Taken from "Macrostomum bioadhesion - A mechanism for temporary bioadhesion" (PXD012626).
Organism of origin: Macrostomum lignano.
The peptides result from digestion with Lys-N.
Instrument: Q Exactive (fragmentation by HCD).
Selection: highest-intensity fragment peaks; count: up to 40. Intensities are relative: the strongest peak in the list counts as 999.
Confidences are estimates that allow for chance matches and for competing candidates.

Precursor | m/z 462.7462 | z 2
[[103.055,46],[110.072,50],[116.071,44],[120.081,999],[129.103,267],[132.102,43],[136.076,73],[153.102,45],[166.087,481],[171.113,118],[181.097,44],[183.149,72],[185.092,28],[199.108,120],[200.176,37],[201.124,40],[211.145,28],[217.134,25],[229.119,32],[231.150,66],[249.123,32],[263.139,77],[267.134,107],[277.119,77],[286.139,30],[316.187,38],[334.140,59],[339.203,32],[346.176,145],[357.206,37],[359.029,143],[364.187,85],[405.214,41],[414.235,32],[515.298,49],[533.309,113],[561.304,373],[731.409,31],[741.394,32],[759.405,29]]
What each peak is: 120.081 is imm(F), 166.087 is y1, 199.108 is b4-NH3^2, 200.176 is a2, 201.124 is int(VE-CO), 211.145 is b2-NH3, 229.119 is int(VE), 249.123 is y2-H2O, 267.134 is y2, 286.139 is int(VEG), 334.140 is int(EGF), 339.203 is b3-H2O, 346.176 is y3-H2O, 364.187 is y3, 414.235 is b4, 533.309 is a5, 561.304 is b5, 731.409 is a7, 741.394 is b7-H2O, 759.405 is b7
Call: KVEGFPTF
Est. probability: 99%
Alternative assignments: none close
Modified residues: none | Elemental formula: C45H65N9O12 | Calculated mass: 923.4753 Da | Precursor error: +2.8 ppm | Explained intensity: 67% | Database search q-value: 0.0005 | Observed mass: 923.478 Da | Peptide ends: one end was not made by the enzyme